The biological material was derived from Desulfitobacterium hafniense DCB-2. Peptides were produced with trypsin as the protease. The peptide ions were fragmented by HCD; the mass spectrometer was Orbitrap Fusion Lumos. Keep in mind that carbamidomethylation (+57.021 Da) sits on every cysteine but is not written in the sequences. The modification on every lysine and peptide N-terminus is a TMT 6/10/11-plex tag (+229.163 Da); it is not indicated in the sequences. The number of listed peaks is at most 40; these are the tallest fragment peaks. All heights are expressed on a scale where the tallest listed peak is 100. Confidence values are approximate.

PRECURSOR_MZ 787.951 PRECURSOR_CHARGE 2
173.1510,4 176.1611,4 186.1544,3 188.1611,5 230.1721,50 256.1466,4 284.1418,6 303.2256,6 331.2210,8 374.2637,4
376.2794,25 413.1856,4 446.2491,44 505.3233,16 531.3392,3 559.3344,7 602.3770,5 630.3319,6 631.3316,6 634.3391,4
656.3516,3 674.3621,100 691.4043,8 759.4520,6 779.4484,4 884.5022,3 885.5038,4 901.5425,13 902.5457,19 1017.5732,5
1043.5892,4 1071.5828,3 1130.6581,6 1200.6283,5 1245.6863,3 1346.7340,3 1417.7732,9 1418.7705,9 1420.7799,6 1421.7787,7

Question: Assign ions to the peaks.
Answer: tag ion at 230.1721 | PW-28 internal at 256.1466 | PW internal at 284.1418 | a1 at 303.2256 | b1 at 331.2210 | y1 at 376.2794 | PWE internal at 413.1856 | b2 at 446.2491 | y2 at 505.3233 | a3 at 531.3392 | b3 at 559.3344 | b4-18 at 656.3516 | b4 at 674.3621 | y3 at 691.4043 | b6 at 884.5022 | y5 at 901.5425

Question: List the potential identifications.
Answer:
* TDLDLPWEK [99%]

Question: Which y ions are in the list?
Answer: y1, y2, y3 and y5.